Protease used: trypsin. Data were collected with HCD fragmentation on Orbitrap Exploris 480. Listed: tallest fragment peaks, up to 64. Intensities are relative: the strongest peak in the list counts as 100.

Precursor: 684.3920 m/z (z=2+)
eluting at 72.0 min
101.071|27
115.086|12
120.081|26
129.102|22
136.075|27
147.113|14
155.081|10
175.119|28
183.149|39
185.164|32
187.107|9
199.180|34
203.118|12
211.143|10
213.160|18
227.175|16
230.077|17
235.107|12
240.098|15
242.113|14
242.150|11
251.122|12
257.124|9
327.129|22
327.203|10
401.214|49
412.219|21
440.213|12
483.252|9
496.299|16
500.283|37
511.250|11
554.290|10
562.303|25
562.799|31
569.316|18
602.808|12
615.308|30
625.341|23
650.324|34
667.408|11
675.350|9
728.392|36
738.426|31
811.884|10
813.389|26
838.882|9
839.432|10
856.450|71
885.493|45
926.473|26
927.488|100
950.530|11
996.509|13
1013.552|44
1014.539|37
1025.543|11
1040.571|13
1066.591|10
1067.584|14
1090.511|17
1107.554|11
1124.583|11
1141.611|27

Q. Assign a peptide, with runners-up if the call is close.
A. ILQQFLEAHLR
ID confidence: 99%

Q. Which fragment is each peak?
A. 175.119 -> y(1); 496.299 -> y(4); 625.341 -> y(5); 738.426 -> y(6); 885.493 -> y(7); 1013.552 -> y(8); 1141.611 -> y(9); 227.175 -> b(2); 1124.583 -> y(9)-NH3; 562.303 -> y(9)-H2O++; 562.799 -> y(9)-NH3++; 199.180 -> a(2); 101.071 -> imm. Q; 120.081 -> imm. F
Likely interfering peptide: DGGPIAQLDVPER [z=2] - 230.077 -> b(3); 327.129 -> b(4); 401.214 -> y(3); 440.213 -> b(5); 500.283 -> y(4); 511.250 -> b(6); 615.308 -> y(5); 728.392 -> y(6); 856.450 -> y(7); 927.488 -> y(8); 1040.571 -> y(9)